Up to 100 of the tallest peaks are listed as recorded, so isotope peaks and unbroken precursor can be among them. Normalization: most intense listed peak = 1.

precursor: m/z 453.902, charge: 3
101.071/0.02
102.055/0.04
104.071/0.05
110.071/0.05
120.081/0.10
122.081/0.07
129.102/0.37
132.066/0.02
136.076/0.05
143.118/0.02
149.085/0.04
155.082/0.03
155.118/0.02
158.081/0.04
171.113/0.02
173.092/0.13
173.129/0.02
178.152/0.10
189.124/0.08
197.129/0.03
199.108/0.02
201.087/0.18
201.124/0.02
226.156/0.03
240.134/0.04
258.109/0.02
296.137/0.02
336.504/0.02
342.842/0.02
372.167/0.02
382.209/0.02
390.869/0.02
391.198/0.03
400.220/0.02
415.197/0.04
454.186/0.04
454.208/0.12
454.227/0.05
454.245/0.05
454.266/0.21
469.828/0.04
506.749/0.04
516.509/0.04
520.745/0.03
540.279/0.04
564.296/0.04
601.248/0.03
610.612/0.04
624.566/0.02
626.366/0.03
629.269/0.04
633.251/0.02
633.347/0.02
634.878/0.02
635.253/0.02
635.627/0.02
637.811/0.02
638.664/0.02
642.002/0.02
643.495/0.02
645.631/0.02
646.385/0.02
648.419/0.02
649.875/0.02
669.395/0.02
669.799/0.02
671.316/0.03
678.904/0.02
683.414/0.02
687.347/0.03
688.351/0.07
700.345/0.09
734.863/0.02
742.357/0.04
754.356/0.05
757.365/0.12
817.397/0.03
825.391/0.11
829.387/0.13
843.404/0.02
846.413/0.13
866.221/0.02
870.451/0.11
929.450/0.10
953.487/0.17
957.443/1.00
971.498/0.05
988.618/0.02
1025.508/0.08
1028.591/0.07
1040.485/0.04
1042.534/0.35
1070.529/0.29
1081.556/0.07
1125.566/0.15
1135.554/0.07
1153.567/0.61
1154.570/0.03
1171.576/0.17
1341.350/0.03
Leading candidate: AEKAYHEQLTVA - very strong
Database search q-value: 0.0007 | Protein match: Tubulin alpha-1C chain (TUBA1C, Q9BQE3) | Residues the ladder does not order: A1-E2, K3-A4, Y5-H6, V11-A12
Assigned peaks: y(2) at 189.124 | b(2) at 201.087 | b(4) at 400.220 | b(6) at 700.345 | b(7) at 829.387 | b(7) 2+ at 415.197 | b(8) at 957.443 | b(9) at 1070.529 | b(10) at 1171.576 | y(2)-H2O at 171.113 | b(4)-H2O at 382.209 | b(10)-H2O at 1153.567 | a(2) at 173.092 | a(8) at 929.450 | a(9) at 1042.534 | int(TV-CO) at 173.129 | int(TV) at 201.124 | int(EQ) at 258.109 | int(AYH) at 372.167 | immonium Q at 101.071 | immonium E at 102.055 | immonium H at 110.071 | immonium Y at 136.076 | b(10)-H2O isotope at 1154.570

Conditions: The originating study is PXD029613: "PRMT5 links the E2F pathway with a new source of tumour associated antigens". Derived from Homo sapiens. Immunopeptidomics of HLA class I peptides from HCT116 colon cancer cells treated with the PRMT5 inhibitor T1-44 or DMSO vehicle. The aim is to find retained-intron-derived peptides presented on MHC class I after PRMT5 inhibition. Experimental condition: strain: HCT116; material: colon cancer cells. No enzymatic digestion preceded the measurement of these peptides. MS/MS acquired on Orbitrap Fusion Lumos.